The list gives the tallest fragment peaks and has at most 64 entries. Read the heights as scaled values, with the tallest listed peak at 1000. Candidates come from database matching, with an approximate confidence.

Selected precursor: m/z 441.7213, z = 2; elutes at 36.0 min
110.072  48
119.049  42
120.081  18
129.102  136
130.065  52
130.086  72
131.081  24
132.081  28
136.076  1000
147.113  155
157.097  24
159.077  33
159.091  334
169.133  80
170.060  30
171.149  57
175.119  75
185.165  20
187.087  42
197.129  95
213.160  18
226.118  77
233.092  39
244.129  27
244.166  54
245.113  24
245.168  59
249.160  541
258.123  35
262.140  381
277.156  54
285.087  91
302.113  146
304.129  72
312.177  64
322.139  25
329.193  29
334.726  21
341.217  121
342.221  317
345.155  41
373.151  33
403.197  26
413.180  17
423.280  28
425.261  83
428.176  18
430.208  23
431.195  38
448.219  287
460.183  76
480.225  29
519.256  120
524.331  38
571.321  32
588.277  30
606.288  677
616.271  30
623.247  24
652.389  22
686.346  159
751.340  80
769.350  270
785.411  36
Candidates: {"LYSAWDK": "very strong, 99%"}
PTMs: none
Calculated mass: 881.4283 Da
Mass error: -0.3 ppm
Explained intensity: 70%
Protein match: Methanethiol oxidase (SELENBP1, Q13228)
Protein's organism: Homo sapiens
Precursor neutral mass: 881.428 Da
Annotated peaks:
  129.102 y1-H2O+
  130.086 y1-NH3+
  131.081 int SA-CO
  136.076 imm(Y)
  147.113 y1+
  159.077 int SA
  159.091 imm(W)
  244.129 y2-H2O+
  245.113 y2-NH3+
  249.160 a2+
  258.123 int AW
  262.140 y2+
  277.156 b2+
  302.113 int WD
  304.129 int YSA-H2O
  322.139 int YSA
  345.155 int SAW
  373.151 int AWD
  430.208 y3-H2O+
  431.195 y3-NH3+
  448.219 y3+
  460.183 int SAWD
  519.256 y4+
  588.277 y5-H2O+
  606.288 y5+
  751.340 y6-H2O+
  769.350 y6+

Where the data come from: organism=Homo sapiens. Precursor fragmentation: HCD.